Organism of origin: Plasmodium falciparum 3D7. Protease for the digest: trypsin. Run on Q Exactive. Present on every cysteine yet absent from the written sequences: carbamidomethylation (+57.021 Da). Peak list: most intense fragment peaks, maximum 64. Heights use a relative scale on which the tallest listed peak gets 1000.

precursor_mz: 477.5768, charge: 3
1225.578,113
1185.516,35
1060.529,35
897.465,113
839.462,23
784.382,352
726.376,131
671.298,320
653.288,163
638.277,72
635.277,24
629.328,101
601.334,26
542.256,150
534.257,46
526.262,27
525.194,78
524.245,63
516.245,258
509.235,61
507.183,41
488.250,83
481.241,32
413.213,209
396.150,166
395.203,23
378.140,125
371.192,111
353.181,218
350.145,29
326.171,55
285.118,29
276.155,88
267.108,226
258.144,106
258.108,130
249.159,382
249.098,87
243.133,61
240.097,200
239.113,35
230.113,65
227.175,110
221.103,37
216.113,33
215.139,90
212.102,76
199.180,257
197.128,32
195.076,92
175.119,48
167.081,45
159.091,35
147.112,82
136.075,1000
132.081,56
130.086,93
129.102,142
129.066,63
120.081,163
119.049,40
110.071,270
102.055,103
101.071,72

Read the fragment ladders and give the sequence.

Precursor m/z = 477.5768, charge = 3+, neutral mass = 1429.709 Da.

y ladder, starting at 19.018 for water plus a proton, read from the C-terminus:
y1 147.112: +128.094 = K
y2 276.155: +129.043 = E
y3 413.213: +137.058 = H
y4 542.256: +129.043 = E
y5 671.298: +129.042 = E
y6 784.382: +113.084 = L/I
y7 897.465: +113.083 = L/I
y8 1060.529: +163.064 = Y
Remainder from the last y ion to MH+: 370.19 = a gap of unknown composition

b ladder (N-terminus first), start = proton (1.007):
b2 258.108: +257.101 = a gap consistent with A + W, or C(+57.02) + P, or E + Q
b3 371.192: +113.084 = L/I
b4 534.257: +163.065 = Y

Partial sequence: [257.101]LYLLEEHEK. L = Leu or Ile.

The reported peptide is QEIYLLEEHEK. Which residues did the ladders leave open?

The gap of 257.101 is QE, calculated 257.101.
Peptide mass: 1429.709 Da (calculated).

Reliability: almost certain, 99%
Assignments: 136.08 is immonium Y; 784.38 is y(6); 671.30 is y(5); 110.07 is immonium H; 516.25 is b(4)-H2O; 199.18 is internal-LL-CO; 267.11 is internal-EH; 353.18 is b(3)-H2O; 413.21 is y(3); 240.10 is b(2)-H2O; 396.15 is internal-EEH; 653.29 is y(5)-H2O; 542.26 is y(4); 129.10 is y(1)-H2O; 258.11 is b(2); 378.14 is internal-EEH-H2O; 897.47 is y(7); 371.19 is b(3); 227.18 is internal-LL; 258.14 is y(2)-H2O; 102.06 is immonium E; 629.33 is b(5)-H2O; 130.09 is y(1)-NH3; 215.14 is internal-EI-CO; 276.16 is y(2); 249.10 is internal-EH-H2O; 147.11 is y(1); 525.19 is internal-EEHE; 101.07 is a(1); 230.11 is a(2); 524.25 is y(4)-H2O; 509.24 is internal-LEEH; 243.13 is internal-EI; 534.26 is b(4); 1060.53 is y(8); 239.11 is internal-EH-CO; 395.20 is y(3)-H2O